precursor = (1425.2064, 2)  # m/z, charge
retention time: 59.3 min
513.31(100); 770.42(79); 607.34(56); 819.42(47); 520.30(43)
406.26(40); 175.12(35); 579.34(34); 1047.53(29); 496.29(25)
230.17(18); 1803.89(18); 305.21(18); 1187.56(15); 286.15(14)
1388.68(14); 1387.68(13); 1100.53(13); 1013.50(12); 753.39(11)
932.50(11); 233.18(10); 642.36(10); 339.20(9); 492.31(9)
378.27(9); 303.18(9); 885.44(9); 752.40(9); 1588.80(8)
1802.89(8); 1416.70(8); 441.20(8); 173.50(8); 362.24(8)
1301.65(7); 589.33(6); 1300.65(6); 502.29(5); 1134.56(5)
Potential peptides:
1. [TMTpro]-TNSPDLDSQSLSLSSGADQEPLQR 99%
Modifications: a TMTpro tag on the N-terminus | Formula: C111[13C]7H194N32[15N]2O47 | Share of listed intensity explained: 91% | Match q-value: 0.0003 | Measured neutral mass: 2848.398 Da | Order not fixed by the main ion series: P4-D5, Q9-L11, G16-A17, P21-L22
Fragment matches:
* 175.12 = y1 +R
* 303.18 = y2 +Q
* 513.31 = y4 +PL
* 642.36 = y5 +E
* 770.42 = y6 +Q
* 885.44 = y7 +D
* 1013.50 = y9 +GA
* 1100.53 = y10 +S
* 1187.56 = y11 +S
* 1300.65 = y12 +L
* 1387.68 = y13 +S
* 1802.89 = y17
* 406.26 = b1 +[TMTpro]-T
* 520.30 = b2 +N
* 607.34 = b3 +S
* 819.42 = b5 +PD
* 932.50 = b6 +L
* 1047.53 = b7 +D
* 1134.56 = b8 +S
* 286.15 = y2-NH3
* 496.29 = y4-NH3
* 752.40 = y6-H2O
* 753.39 = y6-NH3
* 502.29 = b2-H2O
* 589.33 = b3-H2O
* 378.27 = a1
* 492.31 = a2
* 579.34 = a3
* 1416.70 = p-NH3++
* 339.20 = internal PLQ
* 441.20 = internal PDLD
* 305.21 = cleaved tag
* 1301.65 = y12 isotope
* 1388.68 = y13 isotope

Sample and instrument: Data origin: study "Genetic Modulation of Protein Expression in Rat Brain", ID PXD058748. The sample derives from Rattus norvegicus. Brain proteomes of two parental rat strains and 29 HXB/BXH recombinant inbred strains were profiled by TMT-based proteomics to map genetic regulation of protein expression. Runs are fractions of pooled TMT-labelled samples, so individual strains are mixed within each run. Conditions of this sample: material: whole brain. enzyme=trypsin. Acquisition: HCD on Orbitrap Fusion.